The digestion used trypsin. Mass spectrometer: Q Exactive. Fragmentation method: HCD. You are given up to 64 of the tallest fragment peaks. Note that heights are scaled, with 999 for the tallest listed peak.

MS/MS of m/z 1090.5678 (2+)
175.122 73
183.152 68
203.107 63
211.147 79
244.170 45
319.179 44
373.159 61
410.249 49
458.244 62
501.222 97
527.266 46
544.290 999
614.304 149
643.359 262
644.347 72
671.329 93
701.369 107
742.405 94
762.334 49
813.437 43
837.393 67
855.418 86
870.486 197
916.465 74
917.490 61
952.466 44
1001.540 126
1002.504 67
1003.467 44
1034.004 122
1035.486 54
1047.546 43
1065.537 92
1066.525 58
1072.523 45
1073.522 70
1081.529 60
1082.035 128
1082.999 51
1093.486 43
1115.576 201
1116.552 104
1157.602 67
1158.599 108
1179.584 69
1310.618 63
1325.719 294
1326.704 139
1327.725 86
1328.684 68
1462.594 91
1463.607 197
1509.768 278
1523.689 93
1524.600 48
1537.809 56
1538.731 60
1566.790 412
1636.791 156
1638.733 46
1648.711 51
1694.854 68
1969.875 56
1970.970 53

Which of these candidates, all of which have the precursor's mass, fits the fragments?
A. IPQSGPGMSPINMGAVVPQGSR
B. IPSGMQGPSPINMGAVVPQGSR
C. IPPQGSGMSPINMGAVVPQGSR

IPSGMQGPSPINMGAVVPQGSR (B).

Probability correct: 99%
Assignments:
544.290 y5
1566.790 y16
1325.719 y13
1509.768 y15
643.359 y6
1115.576 y11
870.486 y9
1636.791 b17
614.304 b6
1082.035 precursor-NH3^2+
1001.540 y10
1034.004 y21^2+
671.329 b7
1065.537 b11
855.418 b9
211.147 b2
175.122 y1
1179.584 b12
1694.854 y17
183.152 a2
837.393 b9-H2O
1310.618 b13
373.159 int. PSGM
1081.529 precursor-H2O^2+
527.266 y5-NH3
319.179 y3
952.466 b10
1047.546 b11-H2O